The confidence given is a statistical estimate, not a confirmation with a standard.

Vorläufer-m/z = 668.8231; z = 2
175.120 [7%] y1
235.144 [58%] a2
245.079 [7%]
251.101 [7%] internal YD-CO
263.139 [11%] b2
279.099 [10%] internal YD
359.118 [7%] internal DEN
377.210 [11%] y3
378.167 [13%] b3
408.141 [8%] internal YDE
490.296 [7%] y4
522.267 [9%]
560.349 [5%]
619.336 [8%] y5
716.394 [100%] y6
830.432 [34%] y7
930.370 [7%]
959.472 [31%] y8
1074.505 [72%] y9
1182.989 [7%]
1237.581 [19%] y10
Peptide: VYDENPELTTR 99%
Chemical formula: C57H89N15O22; Error: +0.7 ppm; Share of listed intensity explained: 92%; Cleavages seen: 9 of 10; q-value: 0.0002; From protein: Ig-like domain-containing protein (RvY_05569-1, A0A1D1V264); Protein positions: 63-73; Neutral mass: 1335.632 Da

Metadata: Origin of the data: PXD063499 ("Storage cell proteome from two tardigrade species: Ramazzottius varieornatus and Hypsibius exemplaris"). The study's record names Ramazzottius varieornatus and Hypsibius exemplaris. Recorded for this sample: material: storage cells; treatment: starved 48 h. Protease used: trypsin. Acquired on Orbitrap Exploris 480 with HCD.